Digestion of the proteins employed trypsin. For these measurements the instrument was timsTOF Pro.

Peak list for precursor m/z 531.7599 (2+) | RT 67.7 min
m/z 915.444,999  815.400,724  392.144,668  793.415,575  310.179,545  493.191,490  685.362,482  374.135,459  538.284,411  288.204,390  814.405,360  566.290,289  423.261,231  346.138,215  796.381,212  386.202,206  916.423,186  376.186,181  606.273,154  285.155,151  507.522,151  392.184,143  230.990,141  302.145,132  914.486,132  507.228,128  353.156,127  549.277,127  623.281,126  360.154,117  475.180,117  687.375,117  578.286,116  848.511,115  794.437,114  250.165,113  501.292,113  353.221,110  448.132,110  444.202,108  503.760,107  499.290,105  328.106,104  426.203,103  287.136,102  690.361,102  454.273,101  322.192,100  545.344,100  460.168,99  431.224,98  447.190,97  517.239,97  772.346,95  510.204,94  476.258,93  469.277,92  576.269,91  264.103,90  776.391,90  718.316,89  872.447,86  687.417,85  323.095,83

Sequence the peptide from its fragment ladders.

Precursor (2+) at m/z 531.7599: neutral mass 1061.505 Da.

y ions read from the C-terminal end; the starting point is water plus a proton (19.018):
y2 310.179: +291.161 = a mass that would fit K + Y
y3 423.261: +113.082 = L/I
y4 538.284: +115.023 = D
y5 685.362: +147.078 = F
y6 814.405: +129.043 = E
y7 915.444: +101.039 = T
The last y ion falls 147.07 short of MH+, which corresponds to F

Reading, N- to C-terminus: FTEFDL[gap 291.161] (unresolved stretches are given as masses). Read L as L or I.

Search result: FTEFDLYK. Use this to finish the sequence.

291.161 = YK (calculated 291.158)
Calculated mass 1061.507 Da; observed 1061.505 Da.

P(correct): 0.99
Fragment matches: y2 (310.179); b3-H2O (360.154); internal-DLY (392.184); y3 (423.261); b4-H2O (507.228); y4 (538.284); y5 (685.362); y6-H2O (796.381); y6 (814.405); y7 (915.444); b7 (916.423)